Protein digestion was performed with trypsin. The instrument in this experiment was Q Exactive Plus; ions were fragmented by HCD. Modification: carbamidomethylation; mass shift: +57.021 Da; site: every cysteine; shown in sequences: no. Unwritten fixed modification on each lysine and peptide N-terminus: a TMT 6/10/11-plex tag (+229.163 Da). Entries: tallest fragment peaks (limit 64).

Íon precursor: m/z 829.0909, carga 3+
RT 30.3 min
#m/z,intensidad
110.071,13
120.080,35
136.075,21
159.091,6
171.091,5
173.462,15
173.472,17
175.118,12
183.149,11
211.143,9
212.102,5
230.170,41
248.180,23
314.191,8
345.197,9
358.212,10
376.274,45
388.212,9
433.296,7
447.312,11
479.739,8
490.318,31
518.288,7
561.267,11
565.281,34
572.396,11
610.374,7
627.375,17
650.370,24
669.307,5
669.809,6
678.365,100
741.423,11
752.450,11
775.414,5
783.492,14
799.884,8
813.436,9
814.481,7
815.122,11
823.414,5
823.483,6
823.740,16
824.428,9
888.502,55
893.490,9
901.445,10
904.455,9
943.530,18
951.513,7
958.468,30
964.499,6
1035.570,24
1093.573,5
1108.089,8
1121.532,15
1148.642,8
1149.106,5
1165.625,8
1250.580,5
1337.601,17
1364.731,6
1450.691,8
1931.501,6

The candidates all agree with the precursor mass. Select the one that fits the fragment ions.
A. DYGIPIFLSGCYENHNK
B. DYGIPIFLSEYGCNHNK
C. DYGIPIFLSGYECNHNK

Candidate B. Ion matches (b and y): 17 for A, 23 for B and 18 for C.

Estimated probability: 0.99
What each peak is: 110.07 is imm H; 120.08 is imm F; 136.08 is imm Y; 183.15 is internal IP-CO; 211.14 is internal IP; 230.17 is cleaved tag; 314.19 is y(3) 2+; 345.20 is b(1); 358.21 is internal PIF; 376.27 is y(1); 479.74 is y(6) 2+; 490.32 is y(2); 561.27 is y(7) 2+; 565.28 is b(3); 627.38 is y(3); 650.37 is a(4); 669.31 is y(9) 2+; 669.81 is y(9) 2+ M+1; 678.37 is b(4); 741.42 is y(4); 775.41 is b(5); 823.41 is p-NH3 3+; 888.50 is b(6); 901.45 is y(5); 904.46 is y(13) 2+; 958.47 is y(6); 1035.57 is b(7); 1121.53 is y(7); 1148.64 is b(8); 1250.58 is y(8); 1337.60 is y(9); 1364.73 is b(10); 1450.69 is y(10)